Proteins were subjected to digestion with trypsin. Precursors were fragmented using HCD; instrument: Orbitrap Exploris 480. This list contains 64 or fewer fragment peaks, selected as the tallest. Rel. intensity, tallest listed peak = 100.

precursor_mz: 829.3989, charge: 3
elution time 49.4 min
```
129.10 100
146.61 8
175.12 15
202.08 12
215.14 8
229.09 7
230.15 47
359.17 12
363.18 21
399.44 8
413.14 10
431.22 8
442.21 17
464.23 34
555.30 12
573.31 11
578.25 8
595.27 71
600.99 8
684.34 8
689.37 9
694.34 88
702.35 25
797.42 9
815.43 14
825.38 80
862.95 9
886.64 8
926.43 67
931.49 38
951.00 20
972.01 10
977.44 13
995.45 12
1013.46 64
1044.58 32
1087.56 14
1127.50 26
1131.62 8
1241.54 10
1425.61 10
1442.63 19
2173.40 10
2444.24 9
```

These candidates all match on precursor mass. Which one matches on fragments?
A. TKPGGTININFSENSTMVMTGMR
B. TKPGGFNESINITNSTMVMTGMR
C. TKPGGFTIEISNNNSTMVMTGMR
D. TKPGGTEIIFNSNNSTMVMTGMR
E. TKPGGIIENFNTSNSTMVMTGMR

C = TKPGGFTIEISNNNSTMVMTGMR.

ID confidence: 99%
Matched peaks:
694.34  y6
825.38  y7
595.27  y5
926.43  y8
1013.46  y9
230.15  b2
931.49  b9
464.23  y4
1044.58  b10
1127.50  y10
363.18  y3
1442.63  y13
175.12  y1
202.08  internal SN
995.45  y9-H2O
359.17  internal PGGF
573.31  internal PGGFTI
1425.61  y13-NH3
1241.54  y11
689.37  b7
215.14  internal TI
1131.62  b11
578.25  y5-NH3
229.09  internal NN